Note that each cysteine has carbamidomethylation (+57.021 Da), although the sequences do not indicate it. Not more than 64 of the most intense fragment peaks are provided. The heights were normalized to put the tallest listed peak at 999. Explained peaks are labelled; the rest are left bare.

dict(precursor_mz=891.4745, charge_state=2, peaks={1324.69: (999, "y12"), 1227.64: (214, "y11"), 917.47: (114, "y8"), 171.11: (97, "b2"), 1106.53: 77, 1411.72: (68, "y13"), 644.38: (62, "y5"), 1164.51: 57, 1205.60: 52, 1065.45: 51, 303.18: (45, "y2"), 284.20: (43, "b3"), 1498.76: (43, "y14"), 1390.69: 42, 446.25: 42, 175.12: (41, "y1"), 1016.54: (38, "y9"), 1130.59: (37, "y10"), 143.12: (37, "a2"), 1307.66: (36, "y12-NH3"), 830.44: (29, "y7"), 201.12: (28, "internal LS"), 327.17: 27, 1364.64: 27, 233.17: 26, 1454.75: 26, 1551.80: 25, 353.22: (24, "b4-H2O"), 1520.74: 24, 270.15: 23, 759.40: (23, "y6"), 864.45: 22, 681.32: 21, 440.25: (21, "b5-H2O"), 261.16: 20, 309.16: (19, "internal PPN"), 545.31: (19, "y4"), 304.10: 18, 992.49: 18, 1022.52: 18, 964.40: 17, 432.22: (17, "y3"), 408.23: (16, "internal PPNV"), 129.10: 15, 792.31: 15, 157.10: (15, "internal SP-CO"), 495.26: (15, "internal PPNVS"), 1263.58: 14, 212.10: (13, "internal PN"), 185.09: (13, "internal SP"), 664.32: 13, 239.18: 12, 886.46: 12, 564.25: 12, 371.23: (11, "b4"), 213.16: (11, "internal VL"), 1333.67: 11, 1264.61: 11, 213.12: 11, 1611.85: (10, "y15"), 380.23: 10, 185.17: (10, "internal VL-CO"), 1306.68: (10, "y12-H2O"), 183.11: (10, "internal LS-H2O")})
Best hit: AVLSSPPNVSADVLEQR (prob. 99%)
Elemental formula: C76H128N22O27; Matched intensity: 74%; Protein match: Helix-turn-helix protein (SRIMR7_20385, A0ABY3Z2H9); Residues: 121-137; Organism: Streptomyces rimosus; Residues whose order the peaks leave open: A1-V2

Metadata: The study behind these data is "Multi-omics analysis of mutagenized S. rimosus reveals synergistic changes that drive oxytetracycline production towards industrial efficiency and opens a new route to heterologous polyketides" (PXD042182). Taxonomy: Streptomyces rimosus subsp. rimosus. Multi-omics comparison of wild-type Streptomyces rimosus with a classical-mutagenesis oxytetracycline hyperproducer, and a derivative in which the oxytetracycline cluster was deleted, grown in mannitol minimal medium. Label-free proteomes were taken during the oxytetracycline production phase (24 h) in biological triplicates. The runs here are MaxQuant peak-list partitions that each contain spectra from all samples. Conditions of this sample: material: cells. Proteolytic enzyme: trypsin. Spectra from Q Exactive HF. The software merged each recognised isotope cluster into one peak at charge 1.